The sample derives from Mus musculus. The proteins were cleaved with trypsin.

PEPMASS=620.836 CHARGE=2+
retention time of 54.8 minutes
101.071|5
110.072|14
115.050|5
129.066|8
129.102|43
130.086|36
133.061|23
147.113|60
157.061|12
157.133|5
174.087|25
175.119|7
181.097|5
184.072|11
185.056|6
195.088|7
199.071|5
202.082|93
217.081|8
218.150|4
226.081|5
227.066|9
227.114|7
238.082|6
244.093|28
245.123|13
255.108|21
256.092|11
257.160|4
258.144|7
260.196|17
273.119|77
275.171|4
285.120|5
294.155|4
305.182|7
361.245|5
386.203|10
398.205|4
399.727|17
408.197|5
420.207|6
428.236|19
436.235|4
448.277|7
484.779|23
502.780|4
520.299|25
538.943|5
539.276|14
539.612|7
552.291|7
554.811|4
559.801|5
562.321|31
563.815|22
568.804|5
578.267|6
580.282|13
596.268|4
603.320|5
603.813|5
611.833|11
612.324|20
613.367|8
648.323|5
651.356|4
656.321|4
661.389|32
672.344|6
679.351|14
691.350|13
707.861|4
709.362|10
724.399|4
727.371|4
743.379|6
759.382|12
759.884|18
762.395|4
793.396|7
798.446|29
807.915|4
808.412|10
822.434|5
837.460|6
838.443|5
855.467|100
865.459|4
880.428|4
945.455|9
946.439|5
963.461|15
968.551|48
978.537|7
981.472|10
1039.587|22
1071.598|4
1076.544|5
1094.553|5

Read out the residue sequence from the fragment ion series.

Since the precursor at m/z 620.836 has charge 2+, its neutral mass is 1239.657 Da.

y-ion ladder, read starting at the C-terminus, from H2O plus a proton (19.018):
y1 147.113: +128.095 = K
y2 260.196: +113.083 = L/I
y3 361.245: +101.049 = T
y4 448.277: +87.032 = S
y5 562.321: +114.044 = N
y6 661.389: +99.068 = V
y7 798.446: +137.057 = H
y8 855.467: +57.021 = G
y9 968.551: +113.084 = L/I
y10 1039.587: +71.036 = A
From the end of the y ladder to the whole peptide (MH+): 201.08 = tentatively N + S, order unknown

b ladder, starting at 1.007 for a proton, read from the N-terminus:
b2 202.082: +201.075 = tentatively N + S, order unknown
b3 273.119: +71.037 = A
b4 386.203: +113.084 = L/I
b6 580.282: +194.079 = tentatively G + H, order unknown
b7 679.351: +99.069 = V
b8 793.396: +114.045 = N
b9 880.428: +87.032 = S
b10 981.472: +101.044 = T
b11 1094.553: +113.081 = L/I
Step from the final b ion to the whole peptide (MH+ - H2O): 128.10 = K

Partial sequence: [201.075]ALGHVNSTLK. Mass does not tell L from I, so L stands for either.

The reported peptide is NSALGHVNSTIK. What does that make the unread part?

The gap of 201.075 is NS, calculated 201.075.
The whole peptide comes to 1239.657 Da, against 1239.657 measured.

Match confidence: 99%
Ion assignments: 110.072: immonium H, 129.102: y1-18, 130.086: y1-17, 147.113: y1, 174.087: a2, 184.072: b2-18, 185.056: b2-17, 195.088: int GH, 202.082: b2, 245.123: a3, 255.108: b3-18, 256.092: b3-17, 260.196: y2, 273.119: b3, 294.155: int GHV, 361.245: y3, 386.203: b4, 399.727: y7^2, 408.197: int GHVN, 428.236: y8^2, 448.277: y4, 484.779: y9^2, 520.299: y10^2, 552.291: a6, 554.811: y11-18^2, 562.321: y5, 563.815: y11^2, 580.282: b6, 611.833: precursor-18^2, 612.324: precursor-17^2, 651.356: a7, 661.389: y6, 679.351: b7, 793.396: b8, 798.446: y7, 837.460: y8-18, 838.443: y8-17, 855.467: y8, 880.428: b9, 963.461: b10-18, 968.551: y9, 981.472: b10, 1039.587: y10, 1076.544: b11-18, 1094.553: b11